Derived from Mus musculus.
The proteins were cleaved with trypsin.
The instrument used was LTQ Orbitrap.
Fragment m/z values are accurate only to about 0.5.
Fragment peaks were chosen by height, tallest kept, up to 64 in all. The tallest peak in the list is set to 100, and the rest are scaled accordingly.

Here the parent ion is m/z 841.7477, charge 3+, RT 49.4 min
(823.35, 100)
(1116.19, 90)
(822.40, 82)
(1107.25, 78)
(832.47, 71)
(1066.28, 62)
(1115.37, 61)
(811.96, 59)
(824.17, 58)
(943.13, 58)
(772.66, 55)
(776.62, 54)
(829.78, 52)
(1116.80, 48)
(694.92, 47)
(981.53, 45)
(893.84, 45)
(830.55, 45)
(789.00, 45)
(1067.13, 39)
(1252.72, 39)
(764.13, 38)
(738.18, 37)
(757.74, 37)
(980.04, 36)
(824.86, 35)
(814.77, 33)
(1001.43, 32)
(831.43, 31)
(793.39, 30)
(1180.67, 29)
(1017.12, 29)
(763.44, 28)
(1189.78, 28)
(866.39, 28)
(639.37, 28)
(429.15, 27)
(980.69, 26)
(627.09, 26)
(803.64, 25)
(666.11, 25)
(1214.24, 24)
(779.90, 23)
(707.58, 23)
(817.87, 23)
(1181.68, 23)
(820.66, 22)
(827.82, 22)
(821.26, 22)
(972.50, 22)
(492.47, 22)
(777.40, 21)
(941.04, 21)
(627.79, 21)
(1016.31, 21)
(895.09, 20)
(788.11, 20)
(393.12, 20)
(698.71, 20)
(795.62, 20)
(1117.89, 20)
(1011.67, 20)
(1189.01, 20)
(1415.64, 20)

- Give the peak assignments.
  * 393.12 = y3 +VFK
* 639.37 = y5 +M(ox)V
* 738.18 = y6 +V
* 866.39 = y7 +Q
* 776.62 = y13²⁺
* 941.04 = y16²⁺ +EAE
* 1214.24 = b11
* 772.66 = b14²⁺ +DTL
* 829.78 = b15²⁺ +N
* 893.84 = b16²⁺ +Q
* 943.13 = b17²⁺ +V
* 1016.31 = b18²⁺ +M(ox)
* 1066.28 = b19²⁺ +V
* 1115.37 = b20²⁺ +V
* 1189.01 = b21²⁺ +F
* 763.44 = b14-H2O²⁺

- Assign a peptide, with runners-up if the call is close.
  1) SSKNPEEAELEDTLNQVM(ox)VVFK	99%

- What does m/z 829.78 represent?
  The peak at m/z 829.78 is assigned to b15²⁺, which represents the first 15 residues (SSKNPEEAELEDTLN), charge 2+.

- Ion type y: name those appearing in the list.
  y3, y5, y6, y7, y13 and y16.